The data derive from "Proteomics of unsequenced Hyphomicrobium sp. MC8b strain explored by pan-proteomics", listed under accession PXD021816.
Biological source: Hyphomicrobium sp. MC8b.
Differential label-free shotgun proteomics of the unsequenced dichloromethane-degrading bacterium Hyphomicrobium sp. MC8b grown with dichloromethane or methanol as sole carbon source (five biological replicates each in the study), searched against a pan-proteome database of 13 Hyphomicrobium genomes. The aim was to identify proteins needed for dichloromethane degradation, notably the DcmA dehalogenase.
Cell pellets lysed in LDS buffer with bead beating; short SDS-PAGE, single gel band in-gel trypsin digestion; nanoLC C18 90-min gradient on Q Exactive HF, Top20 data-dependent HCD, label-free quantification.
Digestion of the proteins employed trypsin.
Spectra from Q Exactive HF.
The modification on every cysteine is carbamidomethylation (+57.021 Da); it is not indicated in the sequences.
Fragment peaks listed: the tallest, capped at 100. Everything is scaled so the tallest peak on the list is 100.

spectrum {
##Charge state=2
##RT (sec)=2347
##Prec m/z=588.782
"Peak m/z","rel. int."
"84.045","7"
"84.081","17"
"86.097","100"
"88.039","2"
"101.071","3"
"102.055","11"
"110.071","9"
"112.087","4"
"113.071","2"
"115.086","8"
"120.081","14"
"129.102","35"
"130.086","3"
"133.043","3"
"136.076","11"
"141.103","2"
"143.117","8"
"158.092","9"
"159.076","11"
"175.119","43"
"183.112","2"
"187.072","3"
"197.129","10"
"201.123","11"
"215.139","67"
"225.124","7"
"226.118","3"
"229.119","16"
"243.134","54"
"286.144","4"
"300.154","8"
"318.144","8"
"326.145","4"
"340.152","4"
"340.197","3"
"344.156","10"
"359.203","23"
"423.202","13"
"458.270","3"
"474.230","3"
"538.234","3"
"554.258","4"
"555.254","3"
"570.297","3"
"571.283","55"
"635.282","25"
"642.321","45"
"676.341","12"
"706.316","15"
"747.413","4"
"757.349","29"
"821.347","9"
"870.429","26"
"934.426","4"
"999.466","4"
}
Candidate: LELDAPDTM(+15.99)R
Assignment confidence: almost certain, 99%
PTMs: oxidation on M9
Elemental formula: C48H81N13O19S
Theoretical neutral mass: 1175.5492 Da
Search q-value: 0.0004
Measured neutral mass: 1175.549 Da
Identified fragments: immonium L/I 86.097, a2 215.139, y5-64 571.283, b2 243.134, y6-64 642.321, y1 175.119, y7-64 757.349, y8-64 870.429, y5 635.282, y3-64 359.203, int LD 229.119, y6 706.316, y3 423.202, int DA-28 159.076, int LD-28 201.123, immonium E 102.055, y1-17 158.092, y7 821.347, int LDA 300.154, y5^2 318.144, immonium E-18 84.045, b2-18 225.124, immonium R-17 112.087, y8 934.426, y5-64^2 286.144, int DA 187.072, y4-64 474.230, y4 538.234, immonium D 88.039